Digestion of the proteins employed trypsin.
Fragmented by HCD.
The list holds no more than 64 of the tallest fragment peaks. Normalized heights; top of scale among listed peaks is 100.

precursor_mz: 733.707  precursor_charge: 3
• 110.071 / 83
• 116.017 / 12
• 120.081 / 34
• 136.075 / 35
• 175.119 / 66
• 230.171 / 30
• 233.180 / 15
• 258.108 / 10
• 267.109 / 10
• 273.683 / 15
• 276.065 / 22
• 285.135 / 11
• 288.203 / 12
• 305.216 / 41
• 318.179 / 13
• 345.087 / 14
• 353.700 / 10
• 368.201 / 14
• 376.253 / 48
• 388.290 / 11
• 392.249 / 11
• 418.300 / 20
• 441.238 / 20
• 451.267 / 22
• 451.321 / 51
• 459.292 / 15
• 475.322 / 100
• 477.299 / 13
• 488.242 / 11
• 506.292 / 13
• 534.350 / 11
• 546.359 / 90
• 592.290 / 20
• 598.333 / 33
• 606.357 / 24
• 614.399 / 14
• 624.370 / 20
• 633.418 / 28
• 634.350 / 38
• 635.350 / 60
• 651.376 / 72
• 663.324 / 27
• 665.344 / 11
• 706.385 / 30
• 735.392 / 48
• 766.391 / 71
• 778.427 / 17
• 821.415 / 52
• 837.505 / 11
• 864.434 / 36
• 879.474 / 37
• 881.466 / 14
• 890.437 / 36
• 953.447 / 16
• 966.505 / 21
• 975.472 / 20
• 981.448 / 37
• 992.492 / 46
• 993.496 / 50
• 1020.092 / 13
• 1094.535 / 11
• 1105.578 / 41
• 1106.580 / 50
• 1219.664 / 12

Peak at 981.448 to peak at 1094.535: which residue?
The observed gap, 113.087, agrees with the residue mass of leucine or isoleucine (L/I), 113.084.

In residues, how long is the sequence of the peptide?
Residue count: 15.

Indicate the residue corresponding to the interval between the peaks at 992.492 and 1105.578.
The separation is 113.086, consistent with leucine or isoleucine (L/I) at residue mass 113.084.

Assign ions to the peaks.
175.119 [y1]; 288.203 [y2]; 451.267 [y3]; 598.333 [y4]; 735.392 [y5]; 368.201 [y5^2+]; 864.434 [y6]; 992.492 [y7]; 1105.578 [y8]; 376.253 [b1]; 475.322 [b2]; 546.359 [b3]; 706.385 [b4]; 821.415 [b5]; 981.448 [b6]; 1094.535 [b7]; 975.472 [y7-17]; 488.242 [y7-17^2+]; 953.447 [a6]; 258.108 [int QE]; 267.109 [int EH]; 276.065 [int C[+57.0215]D]; 285.135 [int HF]; 110.071 [H immonium]; 120.081 [F immonium]; 136.075 [Y immonium]; 305.216 [cleaved tag]; 993.496 [y7 isotope]; 1106.580 [y8 isotope]

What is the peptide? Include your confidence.
[+304.2071]-AVAC[+57.0215]DC[+57.0215]LLQEHFYLR
Confidence: 99%

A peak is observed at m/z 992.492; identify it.
The peak at m/z 992.492 is the ion y7, which here means the last 7 residues (QEHFYLR), charge 1+.

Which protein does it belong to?
Large ribosomal subunit protein mL65 (MRPS30, Q9NP92), residues 144 to 158.